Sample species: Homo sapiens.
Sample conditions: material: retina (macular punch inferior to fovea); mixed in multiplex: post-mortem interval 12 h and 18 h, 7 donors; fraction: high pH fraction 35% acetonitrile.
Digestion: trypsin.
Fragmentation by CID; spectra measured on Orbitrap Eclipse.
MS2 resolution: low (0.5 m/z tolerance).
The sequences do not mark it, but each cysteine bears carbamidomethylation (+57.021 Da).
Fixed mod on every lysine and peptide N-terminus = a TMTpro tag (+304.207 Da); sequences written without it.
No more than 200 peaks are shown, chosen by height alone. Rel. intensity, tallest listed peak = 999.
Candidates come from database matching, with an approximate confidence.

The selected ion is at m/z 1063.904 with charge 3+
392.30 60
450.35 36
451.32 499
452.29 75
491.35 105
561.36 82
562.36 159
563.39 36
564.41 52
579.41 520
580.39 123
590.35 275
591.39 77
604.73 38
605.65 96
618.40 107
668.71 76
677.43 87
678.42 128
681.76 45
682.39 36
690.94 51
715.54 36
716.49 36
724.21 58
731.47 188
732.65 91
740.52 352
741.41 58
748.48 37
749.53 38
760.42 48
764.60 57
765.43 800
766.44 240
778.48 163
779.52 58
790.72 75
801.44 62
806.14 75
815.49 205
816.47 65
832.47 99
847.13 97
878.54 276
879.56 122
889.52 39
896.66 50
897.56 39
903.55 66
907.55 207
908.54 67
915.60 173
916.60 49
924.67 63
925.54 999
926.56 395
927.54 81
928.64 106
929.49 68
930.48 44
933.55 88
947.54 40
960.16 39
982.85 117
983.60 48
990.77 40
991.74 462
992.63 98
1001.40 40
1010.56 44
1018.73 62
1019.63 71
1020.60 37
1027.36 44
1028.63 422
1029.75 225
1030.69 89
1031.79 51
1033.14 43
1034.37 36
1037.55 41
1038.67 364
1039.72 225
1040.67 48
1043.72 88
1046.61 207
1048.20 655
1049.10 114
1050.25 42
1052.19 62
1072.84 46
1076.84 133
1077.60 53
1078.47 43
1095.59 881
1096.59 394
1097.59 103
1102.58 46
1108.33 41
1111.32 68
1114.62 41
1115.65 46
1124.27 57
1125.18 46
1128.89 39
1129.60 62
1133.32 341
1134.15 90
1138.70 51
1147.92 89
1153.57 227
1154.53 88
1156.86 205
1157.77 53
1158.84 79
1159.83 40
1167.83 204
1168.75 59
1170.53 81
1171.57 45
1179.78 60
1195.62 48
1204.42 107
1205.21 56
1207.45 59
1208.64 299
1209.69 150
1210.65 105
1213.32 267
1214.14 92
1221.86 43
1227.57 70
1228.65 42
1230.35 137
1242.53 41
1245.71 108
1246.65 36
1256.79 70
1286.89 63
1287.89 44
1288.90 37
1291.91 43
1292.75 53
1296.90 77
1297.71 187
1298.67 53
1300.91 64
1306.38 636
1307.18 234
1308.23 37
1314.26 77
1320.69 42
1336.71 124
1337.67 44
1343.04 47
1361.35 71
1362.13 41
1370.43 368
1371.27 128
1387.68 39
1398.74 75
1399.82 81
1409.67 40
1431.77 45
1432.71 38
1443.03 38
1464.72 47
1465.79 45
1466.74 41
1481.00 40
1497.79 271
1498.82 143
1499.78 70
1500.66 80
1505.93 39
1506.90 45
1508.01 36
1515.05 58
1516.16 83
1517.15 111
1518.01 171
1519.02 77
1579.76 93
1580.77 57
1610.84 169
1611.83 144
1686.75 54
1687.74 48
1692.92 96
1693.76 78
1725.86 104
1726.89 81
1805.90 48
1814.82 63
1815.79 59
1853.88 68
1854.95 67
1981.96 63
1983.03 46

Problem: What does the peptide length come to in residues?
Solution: Its length is 23 residues.

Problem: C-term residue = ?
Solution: Lysine, symbol K.

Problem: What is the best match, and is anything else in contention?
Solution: SVVSTFPMGSTVLDQQLGCLWQK [near certain, 99%]

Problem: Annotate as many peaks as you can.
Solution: y1 (451.32), y2 (579.41), y3 (765.43), y4 (878.54), y5 (1038.67), y6 (1095.59), y7 (1208.64), y8 (1336.71), y9 (1464.72), y10 (1579.76), y11 (1692.92), y11^2 (847.13), y17^2 (1133.32), y22^2 (1399.82), b1 (392.30), b2 (491.35), b3 (590.35), b4 (677.43), b5 (778.48), b6 (925.54), b8 (1153.57), b10 (1297.71), b11 (1398.74), b12 (1497.79), b13 (1610.84), b14 (1725.86), b15 (1853.88), b16 (1981.96), b16^2 (991.74), b17^2 (1048.20), b18^2 (1076.84), b19^2 (1156.86), b20^2 (1213.32), b21^2 (1306.38), b22^2 (1370.43), y2-H2O (561.36), b5-H2O (760.42), b6-H2O (907.55), b12-H2O^2 (740.52), a3 or y2-NH3 (562.36), y1+i (452.29), y2+i (580.39), b3+i (591.39), y3+i (766.44), b5+i (779.52), y4+i (879.56), b6-H2O+i (908.54), b6+i (926.56), y5+i (1039.72), y6+i (1096.59), b8+i (1154.53), y7+i (1209.69), b10+i (1298.67), y8+i (1337.67), y9+i (1465.79), b12+i (1498.82), y10+i (1580.77), b13+i (1611.83), y11+i (1693.76), b14+i (1726.89), b15+i (1854.95), b16+i (1983.03)

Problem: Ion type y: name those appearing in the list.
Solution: y1, y2, y3, y4, y5, y6, y7, y8, y9, y10, y11, y17 and y22.

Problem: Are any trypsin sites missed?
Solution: Zero missed sites.

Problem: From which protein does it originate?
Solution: WD repeat-containing protein 1 (WDR1, O75083), residues 267 to 289.